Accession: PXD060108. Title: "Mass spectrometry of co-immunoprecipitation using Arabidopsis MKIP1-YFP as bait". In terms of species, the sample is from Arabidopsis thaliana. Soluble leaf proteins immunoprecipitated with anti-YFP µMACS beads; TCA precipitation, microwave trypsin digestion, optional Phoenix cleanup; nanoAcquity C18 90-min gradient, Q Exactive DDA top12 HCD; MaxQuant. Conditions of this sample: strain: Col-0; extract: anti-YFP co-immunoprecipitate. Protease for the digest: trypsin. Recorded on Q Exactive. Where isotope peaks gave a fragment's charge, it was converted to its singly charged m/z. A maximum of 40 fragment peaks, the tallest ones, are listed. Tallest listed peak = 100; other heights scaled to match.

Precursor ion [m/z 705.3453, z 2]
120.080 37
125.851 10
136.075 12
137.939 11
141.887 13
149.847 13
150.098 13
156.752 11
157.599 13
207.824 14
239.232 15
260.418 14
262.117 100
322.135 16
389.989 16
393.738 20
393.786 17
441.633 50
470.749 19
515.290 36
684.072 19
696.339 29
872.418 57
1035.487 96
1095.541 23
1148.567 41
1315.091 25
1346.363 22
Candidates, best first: {"FNLYENNPGSVR": 0.90}
Precursor neutral mass: 1408.676 Da
Annotation: y5+ at 515.290; y8+ at 872.418; y9+ at 1035.487; y10+ at 1148.567; b2+ at 262.117; precursor-H2O++ at 696.339; imm(F) at 120.080; imm(Y) at 136.075